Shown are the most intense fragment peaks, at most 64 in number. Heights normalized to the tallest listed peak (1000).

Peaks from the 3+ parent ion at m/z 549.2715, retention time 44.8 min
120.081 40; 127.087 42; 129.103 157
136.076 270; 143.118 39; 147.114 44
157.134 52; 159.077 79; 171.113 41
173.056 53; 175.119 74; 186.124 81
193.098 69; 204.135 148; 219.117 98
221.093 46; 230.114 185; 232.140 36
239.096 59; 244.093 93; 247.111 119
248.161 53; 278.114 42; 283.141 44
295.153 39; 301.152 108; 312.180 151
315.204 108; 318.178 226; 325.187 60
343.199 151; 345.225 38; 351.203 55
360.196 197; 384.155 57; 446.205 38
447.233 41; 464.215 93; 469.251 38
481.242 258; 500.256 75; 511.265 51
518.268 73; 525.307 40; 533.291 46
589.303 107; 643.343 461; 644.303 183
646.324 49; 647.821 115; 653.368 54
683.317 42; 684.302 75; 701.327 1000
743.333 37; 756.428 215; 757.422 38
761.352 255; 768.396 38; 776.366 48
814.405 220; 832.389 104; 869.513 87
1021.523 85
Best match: M[+15.9949]VLSAAGDALGYYNGK (99%)
Mods: oxidation on M1 | Mass error: +6.6 ppm | Intensity explained: 69% | Protein match: ADP-ribosylhydrolase ARH1 (ADPRH, P54922) | Organism: Homo sapiens | Neutral mass: 1644.793 Da | Residues the ladder does not order: M1-V2
Interpreted peaks: 701.33: y6 | 136.08: imm Y | 481.24: y4 | 761.35: b8 | 318.18: y3 | 814.41: y7 | 360.20: b3 | 230.11: internal SAA | 644.30: y5 | 129.10: y1-H2O | 343.20: internal LSAA | 204.14: y2 | 247.11: b2 | 301.15: y3-NH3 | 589.30: b6 | 832.39: b9 | 219.12: a2 | 244.09: internal AGD | 464.22: y4-NH3 | 186.12: y2-H2O | 159.08: internal SA | 684.30: y6-NH3 | 500.26: b5-H2O | 518.27: b5 | 193.10: internal GY-CO | 384.16: internal GYY | 173.06: internal GD | 646.32: b7 | 221.09: internal GY | 147.11: y1 | 278.11: internal YN | 447.23: b4 | 171.11: internal LG | 525.31: b6-CH4SO | 143.12: internal LG-CO | 768.40: b9-CH4SO

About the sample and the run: Organism(s): Homo sapiens. Fragment ions were generated by HCD.